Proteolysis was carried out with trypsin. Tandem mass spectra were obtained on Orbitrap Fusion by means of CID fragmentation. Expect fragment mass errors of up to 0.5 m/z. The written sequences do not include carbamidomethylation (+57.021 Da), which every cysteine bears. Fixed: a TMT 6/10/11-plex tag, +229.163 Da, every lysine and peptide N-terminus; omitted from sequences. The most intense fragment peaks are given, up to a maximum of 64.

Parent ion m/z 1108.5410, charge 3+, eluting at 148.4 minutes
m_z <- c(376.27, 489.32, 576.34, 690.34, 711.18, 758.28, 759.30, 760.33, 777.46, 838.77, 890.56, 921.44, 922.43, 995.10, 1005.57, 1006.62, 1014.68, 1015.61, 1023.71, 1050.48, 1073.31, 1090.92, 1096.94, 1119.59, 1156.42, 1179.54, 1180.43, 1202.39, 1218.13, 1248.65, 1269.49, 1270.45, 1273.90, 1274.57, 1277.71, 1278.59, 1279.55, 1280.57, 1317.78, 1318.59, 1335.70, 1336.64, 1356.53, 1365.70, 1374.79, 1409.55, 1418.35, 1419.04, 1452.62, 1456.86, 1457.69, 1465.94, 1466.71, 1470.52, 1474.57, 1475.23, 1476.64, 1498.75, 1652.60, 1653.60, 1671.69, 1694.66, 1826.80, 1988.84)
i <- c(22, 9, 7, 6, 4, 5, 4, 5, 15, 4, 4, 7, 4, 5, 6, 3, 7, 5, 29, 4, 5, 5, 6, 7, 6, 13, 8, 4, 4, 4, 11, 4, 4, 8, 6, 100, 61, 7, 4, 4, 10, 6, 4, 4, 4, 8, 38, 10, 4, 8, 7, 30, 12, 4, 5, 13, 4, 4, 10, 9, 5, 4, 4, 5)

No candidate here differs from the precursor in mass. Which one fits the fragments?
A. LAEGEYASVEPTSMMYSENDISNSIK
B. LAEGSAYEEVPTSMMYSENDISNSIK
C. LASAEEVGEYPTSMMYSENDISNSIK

Candidate B: LAEGSAYEEVPTSMMYSENDISNSIK. Matched b and y ion counts: 17 for A, 22 for B and 16 for C.

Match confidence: 0.99
Matched peaks: [(376.27, "y1"), (489.32, "y2"), (576.34, "y3"), (690.34, "y4"), (758.28, "b6"), (760.33, "y5-17"), (777.46, "y5"), (890.56, "y6"), (921.44, "b7"), (922.43, "b7 M+1"), (995.10, "b16^2+"), (1005.57, "y7"), (1006.62, "y7 M+1"), (1023.71, "y16^2+"), (1050.48, "b8"), (1119.59, "y8"), (1179.54, "b9"), (1180.43, "b9 M+1"), (1248.65, "y9"), (1278.59, "b10"), (1279.55, "b10 M+1"), (1335.70, "y10"), (1336.64, "y10 M+1"), (1365.70, "b23-18^2+"), (1374.79, "b23^2+"), (1409.55, "b24-18^2+ or b24-17^2+"), (1418.35, "b24^2+"), (1465.94, "b25-18^2+"), (1474.57, "b25^2+"), (1476.64, "b12"), (1498.75, "y11"), (1694.66, "b14"), (1988.84, "b16")]